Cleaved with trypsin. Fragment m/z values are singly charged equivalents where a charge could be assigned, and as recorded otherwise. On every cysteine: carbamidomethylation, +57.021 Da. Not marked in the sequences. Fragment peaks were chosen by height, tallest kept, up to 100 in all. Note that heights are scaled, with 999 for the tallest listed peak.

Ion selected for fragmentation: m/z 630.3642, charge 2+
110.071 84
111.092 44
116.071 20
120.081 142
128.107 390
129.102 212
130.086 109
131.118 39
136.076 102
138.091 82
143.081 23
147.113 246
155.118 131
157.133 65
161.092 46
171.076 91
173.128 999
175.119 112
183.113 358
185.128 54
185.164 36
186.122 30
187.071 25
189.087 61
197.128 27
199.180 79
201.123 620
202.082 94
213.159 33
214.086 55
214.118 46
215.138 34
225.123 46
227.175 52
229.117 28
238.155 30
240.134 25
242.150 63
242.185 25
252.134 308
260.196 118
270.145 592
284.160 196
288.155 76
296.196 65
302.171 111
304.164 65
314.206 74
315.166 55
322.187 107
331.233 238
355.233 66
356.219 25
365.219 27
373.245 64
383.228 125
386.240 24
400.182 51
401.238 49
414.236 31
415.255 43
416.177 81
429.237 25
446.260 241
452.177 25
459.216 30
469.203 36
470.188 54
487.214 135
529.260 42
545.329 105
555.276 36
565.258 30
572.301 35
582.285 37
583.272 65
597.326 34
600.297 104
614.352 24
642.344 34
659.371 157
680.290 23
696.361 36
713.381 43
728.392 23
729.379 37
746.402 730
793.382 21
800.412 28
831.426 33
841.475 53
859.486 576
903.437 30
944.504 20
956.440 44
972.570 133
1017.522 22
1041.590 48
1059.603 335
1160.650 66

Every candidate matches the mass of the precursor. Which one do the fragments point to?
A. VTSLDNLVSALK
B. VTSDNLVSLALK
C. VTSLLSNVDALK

The answer is C, VTSLLSNVDALK. Tally of matched b and y ions: 10 for A, 9 for B and 14 for C.

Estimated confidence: 0.99
Assigned peaks: {"147.113": "y1", "260.196": "y2", "331.233": "y3", "446.260": "y4", "545.329": "y5", "659.371": "y6", "746.402": "y7", "859.486": "y8", "972.570": "y9", "1059.603": "y10", "1160.650": "y11", "201.123": "b2", "288.155": "b3", "401.238": "b4", "129.102": "y1-18", "130.086": "y1-17", "242.185": "y2-18", "314.206": "y3-17", "429.237": "y4-17", "642.344": "y6-17", "728.392": "y7-18", "729.379": "y7-17", "841.475": "y8-18", "1041.590": "y10-18", "183.113": "b2-18", "270.145": "b3-18", "383.228": "b4-18", "173.128": "a2", "373.245": "a4", "157.133": "AL-28 internal", "161.092": "TS-28 internal", "171.076": "TS-18 internal", "185.128": "AL internal", "186.122": "NV-28 internal", "187.071": "DA internal", "189.087": "TS internal", "199.180": "LL-28 internal", "202.082": "SN internal", "214.118": "NV internal", "227.175": "LL internal", "284.160": "TSL-18 internal", "302.171": "TSL internal", "315.166": "LSN internal", "400.182": "NVDA internal", "414.236": "LSNV internal", "415.255": "TSLL internal", "416.177": "SNVD internal"}